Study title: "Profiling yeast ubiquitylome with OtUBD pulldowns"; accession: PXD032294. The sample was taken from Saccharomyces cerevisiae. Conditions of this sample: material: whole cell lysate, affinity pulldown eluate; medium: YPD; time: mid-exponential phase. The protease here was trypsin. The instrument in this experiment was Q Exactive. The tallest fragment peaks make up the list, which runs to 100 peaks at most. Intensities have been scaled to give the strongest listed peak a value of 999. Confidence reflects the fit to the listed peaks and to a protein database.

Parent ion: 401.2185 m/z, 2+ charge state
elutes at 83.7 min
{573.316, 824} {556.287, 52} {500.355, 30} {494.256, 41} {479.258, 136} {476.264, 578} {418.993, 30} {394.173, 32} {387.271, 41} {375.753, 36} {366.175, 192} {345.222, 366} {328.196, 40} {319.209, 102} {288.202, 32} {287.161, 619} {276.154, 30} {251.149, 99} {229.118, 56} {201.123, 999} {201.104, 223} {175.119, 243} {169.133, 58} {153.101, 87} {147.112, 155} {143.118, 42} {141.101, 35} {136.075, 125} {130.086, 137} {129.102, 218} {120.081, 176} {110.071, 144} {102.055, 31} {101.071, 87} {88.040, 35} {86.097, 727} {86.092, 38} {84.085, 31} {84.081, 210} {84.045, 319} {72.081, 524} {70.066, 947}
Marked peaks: y1 +R = 175.119, y2 +I = 288.202, y3 +G = 345.222, y4 +M = 476.264, y5 +P = 573.316, y5 2+ = 287.161, b2 +DL = 229.118, y3-NH3 = 328.196, y5-NH3 = 556.287, a1 = 88.040, a2 = 201.123, P immonium = 70.066, L/I immonium = 86.097
Rank 1: DLPMGIR
How sure: firm, 99%
Modifications: none
Chemical formula: C34H60N10O10S
Calculated mass: 800.4215 Da
Precursor mass error: +1.2 ppm
Backbone bonds with an ion: 5 of 6
Protein's organism: Saccharomyces cerevisiae
Precursor neutral mass: 800.422 Da